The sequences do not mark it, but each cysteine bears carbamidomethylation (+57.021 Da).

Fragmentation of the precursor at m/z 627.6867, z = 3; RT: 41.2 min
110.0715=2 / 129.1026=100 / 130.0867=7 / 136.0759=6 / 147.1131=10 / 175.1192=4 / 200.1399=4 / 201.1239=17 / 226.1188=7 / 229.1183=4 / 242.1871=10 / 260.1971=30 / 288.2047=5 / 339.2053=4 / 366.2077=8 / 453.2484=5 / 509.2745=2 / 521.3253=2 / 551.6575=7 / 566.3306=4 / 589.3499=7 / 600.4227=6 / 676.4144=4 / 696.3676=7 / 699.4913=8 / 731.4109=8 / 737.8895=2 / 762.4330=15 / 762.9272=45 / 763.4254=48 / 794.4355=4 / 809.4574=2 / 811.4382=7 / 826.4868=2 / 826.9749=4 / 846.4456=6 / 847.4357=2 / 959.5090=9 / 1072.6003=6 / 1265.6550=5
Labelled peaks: y1 = 147.1131 | y2 = 260.1971 | y6 = 731.4109 | y6^2+ = 366.2077 | y7 = 846.4456 | y8 = 959.5090 | y9 = 1072.6003 | y13^2+ = 762.9272 | y14^2+ = 826.9749 | y15^3+ = 589.3499 | b2 = 229.1183 | b6 = 696.3676 | b7 = 809.4574 | b14^2+ = 811.4382 | y1-H2O = 129.1026 | y1-NH3 = 130.0867 | y2-H2O = 242.1871 | b3-H2O = 339.2053 | a2 = 201.1239 | int PQNL = 453.2484 | int PQNLL = 566.3306 | y13^2+ isotope = 763.4254
Candidates, best first: {"DLKPQNLLIN[+0.9840]ERGELK": "99%"}
PTMs: deamidation on N10 | Formula: C82H141N23O27 | Theoretical neutral mass: 1880.0367 Da | Error: +0.8 ppm | Share of listed intensity explained: 79% | Backbone bonds with an ion: 10 of 15 | Residues the ladder does not order: P4-N6, E11-E14

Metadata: Origin (species): Homo sapiens. Digestion was done with trypsin. Fragmentation was done with HCD.